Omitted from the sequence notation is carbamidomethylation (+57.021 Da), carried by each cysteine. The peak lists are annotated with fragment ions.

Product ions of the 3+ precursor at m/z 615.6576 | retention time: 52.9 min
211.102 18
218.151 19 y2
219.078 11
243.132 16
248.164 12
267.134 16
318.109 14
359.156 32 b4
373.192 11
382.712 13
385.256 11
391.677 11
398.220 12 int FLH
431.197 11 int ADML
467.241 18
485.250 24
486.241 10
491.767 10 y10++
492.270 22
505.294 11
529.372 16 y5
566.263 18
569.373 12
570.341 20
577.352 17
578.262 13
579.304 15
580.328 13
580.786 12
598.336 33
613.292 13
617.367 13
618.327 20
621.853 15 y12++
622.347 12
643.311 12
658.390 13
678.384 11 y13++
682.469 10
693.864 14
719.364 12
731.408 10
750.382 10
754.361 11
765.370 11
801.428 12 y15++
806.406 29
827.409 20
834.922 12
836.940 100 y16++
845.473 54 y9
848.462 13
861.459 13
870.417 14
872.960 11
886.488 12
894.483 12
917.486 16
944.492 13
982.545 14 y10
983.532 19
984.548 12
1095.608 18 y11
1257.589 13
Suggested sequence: TAADMLFLHGGSDLVVAK
Confidence: 0.99
Mods: none
Theoretical neutral mass: 1843.9502 Da
Mass error: +0.4 ppm
Matched intensity: 30%
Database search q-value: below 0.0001
Residues the ladder does not order: T1-A2, G10-D13, L14-V16, A17-K18

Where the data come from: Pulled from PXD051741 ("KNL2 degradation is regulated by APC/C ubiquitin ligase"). Taxonomy: Arabidopsis thaliana. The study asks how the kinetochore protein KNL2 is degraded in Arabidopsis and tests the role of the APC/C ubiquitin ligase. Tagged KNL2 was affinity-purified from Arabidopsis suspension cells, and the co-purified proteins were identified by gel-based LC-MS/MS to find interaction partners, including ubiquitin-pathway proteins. The sample: extract: IgG bead affinity purification, in-gel tryptic digest. Proteins were cut into peptides with trypsin. The spectra were recorded on maXis.